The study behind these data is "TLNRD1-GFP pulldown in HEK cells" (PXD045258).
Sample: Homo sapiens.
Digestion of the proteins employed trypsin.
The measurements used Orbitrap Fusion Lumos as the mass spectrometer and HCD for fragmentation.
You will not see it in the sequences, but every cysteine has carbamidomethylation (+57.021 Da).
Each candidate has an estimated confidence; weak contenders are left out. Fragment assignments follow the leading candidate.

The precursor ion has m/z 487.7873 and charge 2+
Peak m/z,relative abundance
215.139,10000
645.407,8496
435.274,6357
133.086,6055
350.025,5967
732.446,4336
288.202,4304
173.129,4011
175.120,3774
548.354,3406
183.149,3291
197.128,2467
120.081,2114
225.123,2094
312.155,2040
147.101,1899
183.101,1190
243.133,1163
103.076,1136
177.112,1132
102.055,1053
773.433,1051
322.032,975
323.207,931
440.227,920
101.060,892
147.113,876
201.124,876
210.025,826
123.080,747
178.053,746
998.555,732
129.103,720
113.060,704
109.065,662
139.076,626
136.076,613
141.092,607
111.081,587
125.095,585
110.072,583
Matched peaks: y1 +R = 175.120, y2 +L = 288.202, y3 +F = 435.274, y4 +L = 548.354, y5 +P = 645.407, y5^2 = 323.207, y6 +S = 732.446, b2 +EL = 243.133, b2-H2O = 225.123, b3-H2O = 312.155, a1 = 102.055, a2 = 215.139, LS-CO internal = 173.129, LS internal = 201.124, imm. F = 120.081
Leading candidate: ELSPLFLR (very high)
PTMs: none
Theoretical neutral mass: 973.5597 Da
Precursor error: +0.4 ppm
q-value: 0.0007
Order not fixed by the main ion series: E1-L2